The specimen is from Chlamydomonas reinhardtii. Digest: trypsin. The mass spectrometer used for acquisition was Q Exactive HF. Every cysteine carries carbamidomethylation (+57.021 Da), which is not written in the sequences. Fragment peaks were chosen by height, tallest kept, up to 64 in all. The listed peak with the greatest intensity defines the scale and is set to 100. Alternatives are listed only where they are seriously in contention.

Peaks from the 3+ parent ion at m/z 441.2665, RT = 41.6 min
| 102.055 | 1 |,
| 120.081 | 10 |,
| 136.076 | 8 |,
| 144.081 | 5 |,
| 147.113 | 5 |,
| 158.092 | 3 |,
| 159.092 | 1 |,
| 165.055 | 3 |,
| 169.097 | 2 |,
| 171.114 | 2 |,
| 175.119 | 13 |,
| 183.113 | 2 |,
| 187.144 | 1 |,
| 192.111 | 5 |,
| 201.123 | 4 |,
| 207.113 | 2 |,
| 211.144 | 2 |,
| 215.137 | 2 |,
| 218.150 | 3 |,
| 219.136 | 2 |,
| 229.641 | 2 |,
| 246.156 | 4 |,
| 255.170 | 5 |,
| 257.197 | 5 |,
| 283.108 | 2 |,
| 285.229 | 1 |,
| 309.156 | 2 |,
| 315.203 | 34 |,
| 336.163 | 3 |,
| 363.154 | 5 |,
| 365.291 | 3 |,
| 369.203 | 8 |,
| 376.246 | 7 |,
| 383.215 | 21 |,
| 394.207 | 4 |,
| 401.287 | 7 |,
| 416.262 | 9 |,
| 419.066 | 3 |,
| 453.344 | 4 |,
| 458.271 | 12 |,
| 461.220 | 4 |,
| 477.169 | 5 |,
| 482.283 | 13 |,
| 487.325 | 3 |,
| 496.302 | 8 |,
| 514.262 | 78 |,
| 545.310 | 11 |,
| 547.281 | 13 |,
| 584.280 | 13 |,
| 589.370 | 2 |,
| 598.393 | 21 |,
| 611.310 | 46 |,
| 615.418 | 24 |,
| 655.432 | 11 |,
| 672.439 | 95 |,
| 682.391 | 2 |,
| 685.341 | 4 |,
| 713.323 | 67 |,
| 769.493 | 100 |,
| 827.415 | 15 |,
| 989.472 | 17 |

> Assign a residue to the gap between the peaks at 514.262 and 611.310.
Observed 97.048, residue mass 97.053, matched to proline (P).

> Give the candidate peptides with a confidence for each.
1. RIEDPIGLLPAK (99%)

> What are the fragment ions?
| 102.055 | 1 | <immonium E>,
| 120.081 | 10 | <?>,
| 136.076 | 8 | <?>,
| 144.081 | 5 | <?>,
| 147.113 | 5 | <y1>,
| 158.092 | 3 | <?>,
| 159.092 | 1 | <?>,
| 165.055 | 3 | <?>,
| 169.097 | 2 | <?>,
| 171.114 | 2 | <?>,
| 175.119 | 13 | <?>,
| 183.113 | 2 | <?>,
| 187.144 | 1 | <?>,
| 192.111 | 5 | <?>,
| 201.123 | 4 | <y2-NH3>,
| 207.113 | 2 | <?>,
| 211.144 | 2 | <?>,
| 215.137 | 2 | <?>,
| 218.150 | 3 | <y2>,
| 219.136 | 2 | <?>,
| 229.641 | 2 | <?>,
| 246.156 | 4 | <?>,
| 255.170 | 5 | <?>,
| 257.197 | 5 | <?>,
| 283.108 | 2 | <?>,
| 285.229 | 1 | <?>,
| 309.156 | 2 | <?>,
| 315.203 | 34 | <y3>,
| 336.163 | 3 | <?>,
| 363.154 | 5 | <?>,
| 365.291 | 3 | <?>,
| 369.203 | 8 | <?>,
| 376.246 | 7 | <?>,
| 383.215 | 21 | <?>,
| 394.207 | 4 | <?>,
| 401.287 | 7 | <?>,
| 416.262 | 9 | <?>,
| 419.066 | 3 | <?>,
| 453.344 | 4 | <?>,
| 458.271 | 12 | <?>,
| 461.220 | 4 | <?>,
| 477.169 | 5 | <?>,
| 482.283 | 13 | <?>,
| 487.325 | 3 | <?>,
| 496.302 | 8 | <?>,
| 514.262 | 78 | <b4>,
| 545.310 | 11 | <?>,
| 547.281 | 13 | <?>,
| 584.280 | 13 | <?>,
| 589.370 | 2 | <?>,
| 598.393 | 21 | <y6>,
| 611.310 | 46 | <b5>,
| 615.418 | 24 | <?>,
| 655.432 | 11 | <?>,
| 672.439 | 95 | <?>,
| 682.391 | 2 | <?>,
| 685.341 | 4 | <?>,
| 713.323 | 67 | <?>,
| 769.493 | 100 | <?>,
| 827.415 | 15 | <?>,
| 989.472 | 17 | <?>
Probable co-eluting peptide: LPGTLLLR (2+, m/z 441.79): 175.119 [y1], 211.144 [b2], 401.287 [y3], 615.418 [y5], 672.439 [y6], 769.493 [y7]